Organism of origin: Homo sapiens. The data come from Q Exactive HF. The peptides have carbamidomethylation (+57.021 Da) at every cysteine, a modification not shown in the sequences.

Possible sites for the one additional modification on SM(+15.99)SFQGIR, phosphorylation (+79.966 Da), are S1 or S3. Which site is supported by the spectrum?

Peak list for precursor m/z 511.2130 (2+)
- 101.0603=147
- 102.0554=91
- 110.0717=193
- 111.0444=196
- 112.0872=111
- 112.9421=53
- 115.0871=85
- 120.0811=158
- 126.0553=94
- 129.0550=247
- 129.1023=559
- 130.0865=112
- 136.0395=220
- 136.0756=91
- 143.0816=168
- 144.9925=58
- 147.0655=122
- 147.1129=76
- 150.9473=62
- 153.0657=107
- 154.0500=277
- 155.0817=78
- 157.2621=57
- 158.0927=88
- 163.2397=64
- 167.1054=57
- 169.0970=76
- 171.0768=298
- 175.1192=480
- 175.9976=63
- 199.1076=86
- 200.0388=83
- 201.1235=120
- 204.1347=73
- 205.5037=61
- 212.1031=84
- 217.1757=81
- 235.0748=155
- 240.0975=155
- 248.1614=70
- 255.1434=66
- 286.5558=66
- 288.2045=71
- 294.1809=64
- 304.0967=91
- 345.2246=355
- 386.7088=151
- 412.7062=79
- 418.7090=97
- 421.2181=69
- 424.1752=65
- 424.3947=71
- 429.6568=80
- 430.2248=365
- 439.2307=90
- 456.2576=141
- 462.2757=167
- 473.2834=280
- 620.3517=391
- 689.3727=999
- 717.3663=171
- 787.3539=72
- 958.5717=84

Modified at S3: SM(+15.99)S(+79.97)FQGIR. A modification at S3 accounts for b2 at 235.0748 and y6 at 787.3539, whereas one at S1 does not.

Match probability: 0.99
Fragment matches:
mz,ion
175.1192,y1
288.2045,y2
345.2246,y3
473.2834,y4
620.3517,y5
787.3539,y6
235.0748,b2
158.0927,y1-NH3
456.2576,y4-NH3
689.3727,y6-H3PO4
418.7090,y7-H3PO4++
171.0768,b2-CH4SO
304.0967,b3-H3PO4
112.0872,imm. R-NH3
120.0811,imm. F